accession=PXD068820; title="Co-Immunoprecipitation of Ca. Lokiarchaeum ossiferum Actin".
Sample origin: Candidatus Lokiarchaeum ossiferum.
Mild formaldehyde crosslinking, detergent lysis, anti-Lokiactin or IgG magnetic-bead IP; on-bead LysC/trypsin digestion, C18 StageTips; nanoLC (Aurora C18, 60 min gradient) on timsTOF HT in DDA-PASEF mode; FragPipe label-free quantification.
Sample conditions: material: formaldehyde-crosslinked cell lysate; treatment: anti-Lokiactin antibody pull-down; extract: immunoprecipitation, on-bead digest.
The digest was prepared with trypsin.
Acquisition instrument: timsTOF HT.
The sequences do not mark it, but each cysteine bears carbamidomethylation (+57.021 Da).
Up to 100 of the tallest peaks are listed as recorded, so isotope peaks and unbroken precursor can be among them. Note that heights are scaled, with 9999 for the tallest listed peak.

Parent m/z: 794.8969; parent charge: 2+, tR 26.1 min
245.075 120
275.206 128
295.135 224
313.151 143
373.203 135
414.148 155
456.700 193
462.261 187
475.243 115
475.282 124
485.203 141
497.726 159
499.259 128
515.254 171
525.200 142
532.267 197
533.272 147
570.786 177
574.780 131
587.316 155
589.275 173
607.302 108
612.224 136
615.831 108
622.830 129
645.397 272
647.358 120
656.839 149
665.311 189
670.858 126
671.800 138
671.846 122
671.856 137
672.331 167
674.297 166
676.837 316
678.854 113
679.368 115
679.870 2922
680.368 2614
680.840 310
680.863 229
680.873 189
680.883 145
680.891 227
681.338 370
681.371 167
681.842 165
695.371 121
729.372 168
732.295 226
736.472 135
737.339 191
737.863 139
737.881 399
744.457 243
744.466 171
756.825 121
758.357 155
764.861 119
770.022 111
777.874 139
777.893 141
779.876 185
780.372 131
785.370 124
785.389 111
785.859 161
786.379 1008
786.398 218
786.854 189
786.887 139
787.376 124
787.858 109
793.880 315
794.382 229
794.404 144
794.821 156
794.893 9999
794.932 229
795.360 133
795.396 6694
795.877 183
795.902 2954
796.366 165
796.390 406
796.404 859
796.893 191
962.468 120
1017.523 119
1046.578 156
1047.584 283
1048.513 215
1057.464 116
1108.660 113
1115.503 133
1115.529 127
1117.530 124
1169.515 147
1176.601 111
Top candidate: DDPSQSTNVLGEAKK
Probability: 99%
Lower-ranked matches: none found
Chemical formula: C65H109N19O27
Monoisotopic mass: 1587.7740 Da
Precursor error: +3.3 ppm
Backbone bonds with an ion: 7 of 14
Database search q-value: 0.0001
From protein: Immunoglobulin G-binding protein A (spa, P38507)
Protein positions: 131-145
Organism: Staphylococcus aureus
Measured neutral mass: 1587.779 Da
Order taken from the database: P3-Q5, S6-N8, E12-A13
Peak identities: 275.206 (y2); 475.282 (y4); 645.397 (y6); 744.457 (y7); 1046.578 (y10); 679.870 (y13²⁺); 1057.464 (b10); 622.830 (y12-NH3²⁺); 670.858 (y13-H2O²⁺); 525.200 (b5-H2O); 612.224 (b6-H2O); 786.379 (p-NH3²⁺); 794.893 (p²⁺); 313.151 (internal PSQ); 680.368 (y13²⁺ M+1); 680.863 (y13²⁺ M+2); 680.873 (y13²⁺ M+2); 786.887 (p-NH3²⁺ M+1); 795.396 (p²⁺ M+1); 795.902 (p²⁺ M+2); 796.404 (p²⁺ M+3)